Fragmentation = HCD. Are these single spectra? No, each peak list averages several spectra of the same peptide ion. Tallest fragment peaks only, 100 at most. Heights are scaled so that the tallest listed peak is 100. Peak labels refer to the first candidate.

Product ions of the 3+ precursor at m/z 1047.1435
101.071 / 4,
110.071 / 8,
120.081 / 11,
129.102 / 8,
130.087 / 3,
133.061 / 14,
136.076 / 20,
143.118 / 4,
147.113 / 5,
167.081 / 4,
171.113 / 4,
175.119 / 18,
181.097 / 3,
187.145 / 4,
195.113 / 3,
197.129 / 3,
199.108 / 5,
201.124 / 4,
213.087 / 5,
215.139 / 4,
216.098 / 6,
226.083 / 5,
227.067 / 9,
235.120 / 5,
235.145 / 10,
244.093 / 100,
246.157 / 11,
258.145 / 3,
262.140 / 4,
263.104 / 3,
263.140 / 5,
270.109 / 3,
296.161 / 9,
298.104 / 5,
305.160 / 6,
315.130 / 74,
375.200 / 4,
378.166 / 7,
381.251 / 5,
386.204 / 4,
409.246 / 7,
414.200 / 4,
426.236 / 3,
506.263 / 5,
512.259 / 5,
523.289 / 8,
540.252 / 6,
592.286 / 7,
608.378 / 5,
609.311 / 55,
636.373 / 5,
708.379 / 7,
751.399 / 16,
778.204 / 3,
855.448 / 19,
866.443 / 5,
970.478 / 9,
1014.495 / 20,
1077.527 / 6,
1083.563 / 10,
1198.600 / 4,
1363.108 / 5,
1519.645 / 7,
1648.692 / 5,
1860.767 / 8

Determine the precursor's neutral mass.
The calculation (m/z − 1.00728) × 3 returns 3138.409 Da.

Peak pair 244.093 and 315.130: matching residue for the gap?
gap=71.037; residue=alanine (A); residue mass=71.037

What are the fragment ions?
175.119 [y1] | 246.157 [y2] | 375.200 [y3] | 512.259 [y4] | 609.311 [y5] | 305.160 [y5^2] | 708.379 [y6] | 855.448 [y7] | 970.478 [y8] | 1083.563 [y9] | 244.093 [b2] | 315.130 [b3] | 414.200 [b4] | 592.286 [y5-NH3] | 226.083 [b2-H2O] | 227.067 [b2-NH3] | 298.104 [b3-NH3] | 216.098 [a2] | 386.204 [a4] | 143.118 [int. AV-CO] | 171.113 [int. AV] | 181.097 [int. PT-H2O] | 187.145 [int. TI-CO] | 195.113 [int. PP] | 197.129 [int. VP] | 199.108 [int. PT] | 213.087 [int. PD] | 215.139 [int. TI] | 235.120 [int. PH] | 263.104 [int. DF] | 296.161 [int. PPT] | 409.246 [int. PPTI] | 426.236 [int. PTIN] | 523.289 [int. PPTIN] | 636.373 [int. PPTINL] | 101.071 [Imm-Q] | 110.071 [Imm-H] | 120.081 [Imm-F]

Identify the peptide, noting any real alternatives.
DQAVPPTINLDNPDEGC[Hex]DLDFVPHEAR
Conf.: firm, 99%
Alternative assignments: n/a

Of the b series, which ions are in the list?
b2, b3 and b4.

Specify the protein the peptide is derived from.
3-oxoacyl-[acyl-carrier-protein] synthase 2 (fabF, P0AAI5), residues 360 to 386.